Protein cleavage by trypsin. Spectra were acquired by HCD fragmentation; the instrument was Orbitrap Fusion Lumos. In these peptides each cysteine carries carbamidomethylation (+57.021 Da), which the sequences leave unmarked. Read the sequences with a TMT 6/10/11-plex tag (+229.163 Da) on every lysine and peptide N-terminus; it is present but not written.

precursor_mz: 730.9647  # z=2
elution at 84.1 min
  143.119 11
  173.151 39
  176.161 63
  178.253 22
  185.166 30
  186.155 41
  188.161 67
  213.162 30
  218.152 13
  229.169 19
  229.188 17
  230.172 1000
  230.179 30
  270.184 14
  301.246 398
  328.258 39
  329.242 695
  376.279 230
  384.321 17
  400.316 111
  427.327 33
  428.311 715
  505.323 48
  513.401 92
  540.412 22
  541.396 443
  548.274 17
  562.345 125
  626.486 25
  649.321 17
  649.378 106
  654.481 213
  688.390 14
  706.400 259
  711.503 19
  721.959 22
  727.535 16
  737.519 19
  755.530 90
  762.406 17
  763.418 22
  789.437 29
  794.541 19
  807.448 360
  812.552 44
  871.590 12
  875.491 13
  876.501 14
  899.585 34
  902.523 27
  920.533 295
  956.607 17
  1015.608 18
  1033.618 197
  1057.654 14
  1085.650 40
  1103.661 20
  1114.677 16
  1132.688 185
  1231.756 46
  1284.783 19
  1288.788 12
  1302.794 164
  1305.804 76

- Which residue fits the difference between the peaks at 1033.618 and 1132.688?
  The gap comes to 99.070. The residue that fits is valine (V), residue mass 99.068.

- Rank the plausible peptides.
  VVILTGSGEK
Assignment confidence: 0.99
Not ruled out: none found

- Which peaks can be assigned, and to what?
  internal VI-CO 185.166, internal VI 213.162, whole tag 230.172, a1 301.246, b1 329.242, y1 376.279, a2 400.316, b2 428.311, y2 505.323, a3 513.401, b3 541.396, y3 562.345, a4 626.486, y4 649.378, b4 654.481, y5-H2O 688.390, y5 706.400, precursor-H2O++ 721.959, a5 727.535, b5-H2O 737.519, b5 755.530, y6-H2O 789.437, b6-H2O 794.541, y6 807.448, b6 812.552, a7 871.590, b7 899.585, y7-H2O 902.523, y7 920.533, b8 956.607, y8-H2O 1015.608, y8 1033.618, a9 1057.654, b9 1085.650, y9-H2O 1114.677, y9 1132.688

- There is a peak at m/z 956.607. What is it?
  It is b8 at m/z 956.607: the first 8 residues (VVILTGSG), charge 1+.

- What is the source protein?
  short-chain-enoyl-CoA hydratase (Dhaf_2856, B8FXG0), residues 51 to 60.

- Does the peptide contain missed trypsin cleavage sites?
  Missed cleavages: none.